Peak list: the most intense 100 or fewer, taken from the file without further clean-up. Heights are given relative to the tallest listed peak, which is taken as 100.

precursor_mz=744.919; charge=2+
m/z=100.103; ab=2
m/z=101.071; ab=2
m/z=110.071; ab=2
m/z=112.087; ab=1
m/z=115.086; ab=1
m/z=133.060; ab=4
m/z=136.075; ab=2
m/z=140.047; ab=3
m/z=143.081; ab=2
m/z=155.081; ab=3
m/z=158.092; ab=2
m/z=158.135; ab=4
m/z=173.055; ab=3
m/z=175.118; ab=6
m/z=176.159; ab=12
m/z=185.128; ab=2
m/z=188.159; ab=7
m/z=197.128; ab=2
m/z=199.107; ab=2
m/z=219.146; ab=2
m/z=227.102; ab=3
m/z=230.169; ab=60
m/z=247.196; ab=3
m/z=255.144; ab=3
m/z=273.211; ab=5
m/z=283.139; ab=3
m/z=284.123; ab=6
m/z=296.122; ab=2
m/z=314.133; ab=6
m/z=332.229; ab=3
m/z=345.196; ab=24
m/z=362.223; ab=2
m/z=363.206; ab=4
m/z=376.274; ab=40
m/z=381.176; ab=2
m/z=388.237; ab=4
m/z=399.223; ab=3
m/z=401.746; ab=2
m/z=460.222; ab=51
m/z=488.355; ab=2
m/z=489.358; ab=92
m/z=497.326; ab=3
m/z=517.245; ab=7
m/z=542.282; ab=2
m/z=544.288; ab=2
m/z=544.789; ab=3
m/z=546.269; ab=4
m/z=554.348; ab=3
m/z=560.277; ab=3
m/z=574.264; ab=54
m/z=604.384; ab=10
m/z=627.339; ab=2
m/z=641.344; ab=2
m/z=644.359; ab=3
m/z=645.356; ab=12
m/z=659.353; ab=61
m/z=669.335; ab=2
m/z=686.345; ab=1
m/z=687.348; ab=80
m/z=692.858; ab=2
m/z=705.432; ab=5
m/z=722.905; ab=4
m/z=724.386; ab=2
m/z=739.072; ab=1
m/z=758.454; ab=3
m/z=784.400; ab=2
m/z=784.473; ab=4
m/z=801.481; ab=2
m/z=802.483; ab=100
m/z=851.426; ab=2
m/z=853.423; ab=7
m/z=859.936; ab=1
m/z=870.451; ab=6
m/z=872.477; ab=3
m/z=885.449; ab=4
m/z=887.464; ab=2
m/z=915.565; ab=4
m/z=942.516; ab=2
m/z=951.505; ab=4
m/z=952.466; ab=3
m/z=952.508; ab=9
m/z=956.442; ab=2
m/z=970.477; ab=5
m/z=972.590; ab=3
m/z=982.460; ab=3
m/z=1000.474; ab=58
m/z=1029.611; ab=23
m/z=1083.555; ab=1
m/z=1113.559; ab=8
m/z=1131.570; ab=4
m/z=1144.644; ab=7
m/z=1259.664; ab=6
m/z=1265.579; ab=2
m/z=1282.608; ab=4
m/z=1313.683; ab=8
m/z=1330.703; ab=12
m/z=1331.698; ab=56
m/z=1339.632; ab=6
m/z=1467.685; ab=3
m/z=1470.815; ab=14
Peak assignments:
173.055: internal-DG
199.107: internal-PT
230.169: intact tag
296.122: internal-PTD-H2O
314.133: internal-PTD
345.196: b1
376.274: y1
401.746: y5++
460.222: b2
489.358: y2
517.245: b3
546.269: a4
574.264: b4
604.384: y3
659.353: a5
669.335: b5-H2O
687.348: b5
705.432: y4
784.400: b6
784.473: y5-H2O
802.483: y5
885.449: b7
915.565: y6
972.590: y7
982.460: b8-H2O
1000.474: b8
1029.611: y8
1113.559: b9
1144.644: y9
Candidate: (+229.16)-DDGGIPTDIK(+229.16) (0.99)
Mods: a TMT 6/10/11-plex tag on the N-terminus and a TMT 6/10/11-plex tag on K10
Formula: C59[13C]8H111N13[15N]2O22
From protein: Vacuolar protein sorting-associated protein 35 (NEMVEDRAFT_v1g161846, A7RRD4)
Position in protein: 286-295
Species: Nematostella vectensis
Precursor neutral mass: 1487.823 Da
Order not fixed by the main ion series: none

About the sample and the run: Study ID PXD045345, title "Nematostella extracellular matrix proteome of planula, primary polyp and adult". The sample material stems from Nematostella vectensis. The sample: material: decellularized mesoglea (extracellular matrix). The sample was digested using trypsin. Acquisition instrument: Q Exactive.